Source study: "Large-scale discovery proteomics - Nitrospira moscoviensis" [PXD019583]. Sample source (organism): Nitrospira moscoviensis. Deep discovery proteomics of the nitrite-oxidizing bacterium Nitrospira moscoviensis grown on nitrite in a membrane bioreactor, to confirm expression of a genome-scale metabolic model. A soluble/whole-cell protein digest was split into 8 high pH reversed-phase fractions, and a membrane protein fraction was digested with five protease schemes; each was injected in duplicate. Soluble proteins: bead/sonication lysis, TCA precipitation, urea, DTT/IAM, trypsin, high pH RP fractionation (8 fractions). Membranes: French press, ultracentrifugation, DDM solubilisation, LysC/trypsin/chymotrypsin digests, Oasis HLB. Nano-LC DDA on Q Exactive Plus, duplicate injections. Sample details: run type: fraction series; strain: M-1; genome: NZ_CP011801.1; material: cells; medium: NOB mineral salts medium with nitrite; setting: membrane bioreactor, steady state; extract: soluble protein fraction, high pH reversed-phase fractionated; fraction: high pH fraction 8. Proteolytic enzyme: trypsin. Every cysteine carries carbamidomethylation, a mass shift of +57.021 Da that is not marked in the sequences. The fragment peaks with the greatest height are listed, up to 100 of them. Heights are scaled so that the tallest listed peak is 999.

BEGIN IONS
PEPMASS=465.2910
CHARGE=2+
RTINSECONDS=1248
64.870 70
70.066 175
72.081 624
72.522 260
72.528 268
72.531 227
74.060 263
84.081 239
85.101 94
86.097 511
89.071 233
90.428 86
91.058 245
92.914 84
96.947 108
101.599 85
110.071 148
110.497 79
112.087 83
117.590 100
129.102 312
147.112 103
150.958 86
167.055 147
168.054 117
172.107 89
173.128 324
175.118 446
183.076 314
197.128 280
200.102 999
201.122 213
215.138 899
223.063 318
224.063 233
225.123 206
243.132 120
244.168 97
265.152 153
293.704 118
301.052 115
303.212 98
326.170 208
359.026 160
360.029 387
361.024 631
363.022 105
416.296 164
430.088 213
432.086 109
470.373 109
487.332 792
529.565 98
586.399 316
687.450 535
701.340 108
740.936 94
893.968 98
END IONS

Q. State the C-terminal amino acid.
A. That is arginine (R).

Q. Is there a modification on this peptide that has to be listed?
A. Negative.

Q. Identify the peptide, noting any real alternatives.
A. ELTVAIKR, very high

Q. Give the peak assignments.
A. 72.08 (V immonium), 74.06 (T immonium), 84.08 (K-NH3 immonium), 86.10 (L/I immonium), 112.09 (R-NH3 immonium), 175.12 (y1+), 215.14 (a2+), 225.12 (b2-H2O+), 243.13 (b2+), 244.17 (y4++), 293.70 (y5++), 303.21 (y2+), 326.17 (b3-H2O+), 416.30 (y3+), 487.33 (y4+), 586.40 (y5+), 687.45 (y6+)

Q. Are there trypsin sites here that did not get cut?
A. Missed cleavage count: 1; located after K7.